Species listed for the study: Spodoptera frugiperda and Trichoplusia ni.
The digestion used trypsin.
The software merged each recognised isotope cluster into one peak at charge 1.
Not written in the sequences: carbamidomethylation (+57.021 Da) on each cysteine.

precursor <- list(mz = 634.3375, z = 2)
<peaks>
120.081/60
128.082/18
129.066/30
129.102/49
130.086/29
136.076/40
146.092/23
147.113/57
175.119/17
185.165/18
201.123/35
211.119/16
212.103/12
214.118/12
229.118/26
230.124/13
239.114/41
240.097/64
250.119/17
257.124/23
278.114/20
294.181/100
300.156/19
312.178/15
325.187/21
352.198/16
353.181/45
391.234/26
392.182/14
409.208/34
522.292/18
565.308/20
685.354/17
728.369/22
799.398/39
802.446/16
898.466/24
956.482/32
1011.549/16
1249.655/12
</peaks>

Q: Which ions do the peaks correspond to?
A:
- 147.113: y1
- 294.181: y2
- 409.208: y3
- 522.292: y4
- 685.354: y5
- 799.398: y6
- 898.466: y7
- 1011.549: y8
- 257.124: b2
- 129.102: y1-H2O
- 130.086: y1-NH3
- 392.182: y3-NH3
- 239.114: b2-H2O
- 240.097: b2-NH3
- 352.198: b3-H2O
- 353.181: b3-NH3
- 565.308: b5-H2O
- 728.369: b6-H2O
- 956.482: b8-H2O
- 201.123: internal LD-CO
- 214.118: internal VN
- 229.118: internal LD
- 250.119: internal NY-CO
- 278.114: internal NY
- 120.081: Imm-F
- 136.076: Imm-Y

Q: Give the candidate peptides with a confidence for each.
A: QQLVNYLDFK
Posterior probability: 99%
Lower-ranked matches: none

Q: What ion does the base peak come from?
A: At m/z 294.181: y2, corresponding to the last 2 residues (FK), charge 1+.